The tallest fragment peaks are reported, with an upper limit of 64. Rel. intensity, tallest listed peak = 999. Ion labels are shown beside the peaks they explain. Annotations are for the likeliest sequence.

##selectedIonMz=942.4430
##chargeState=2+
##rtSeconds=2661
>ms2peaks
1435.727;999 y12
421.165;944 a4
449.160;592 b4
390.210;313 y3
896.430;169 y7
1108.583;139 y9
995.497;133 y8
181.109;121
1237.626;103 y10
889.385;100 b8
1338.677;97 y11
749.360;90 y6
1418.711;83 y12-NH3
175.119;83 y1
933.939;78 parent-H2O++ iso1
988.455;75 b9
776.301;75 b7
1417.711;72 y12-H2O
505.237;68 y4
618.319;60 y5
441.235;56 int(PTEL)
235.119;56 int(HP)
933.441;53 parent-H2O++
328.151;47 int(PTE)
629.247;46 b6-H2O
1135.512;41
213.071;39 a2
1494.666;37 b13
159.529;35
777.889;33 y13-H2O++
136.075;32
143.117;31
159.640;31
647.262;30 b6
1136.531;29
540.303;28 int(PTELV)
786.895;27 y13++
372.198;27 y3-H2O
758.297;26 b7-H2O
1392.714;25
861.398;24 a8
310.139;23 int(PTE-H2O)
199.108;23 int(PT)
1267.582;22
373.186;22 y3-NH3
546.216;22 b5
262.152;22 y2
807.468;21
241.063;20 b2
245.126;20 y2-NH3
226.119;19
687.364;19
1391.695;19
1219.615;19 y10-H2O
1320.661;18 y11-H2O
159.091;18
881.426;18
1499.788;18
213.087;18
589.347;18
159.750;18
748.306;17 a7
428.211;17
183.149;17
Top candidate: C(pyrocam)PAHPTELVFMLDQSR - likely
Precursor neutral mass: 1882.871 Da

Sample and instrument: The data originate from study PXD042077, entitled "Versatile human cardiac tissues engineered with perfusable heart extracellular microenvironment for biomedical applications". The sample material stems from Sus scrofa domesticus. Recorded for this sample: material: decellularized heart extracellular matrix hydrogel. For digestion, trypsin was used. The fragmentation method was HCD, and the measurements were made on Q Exactive HF.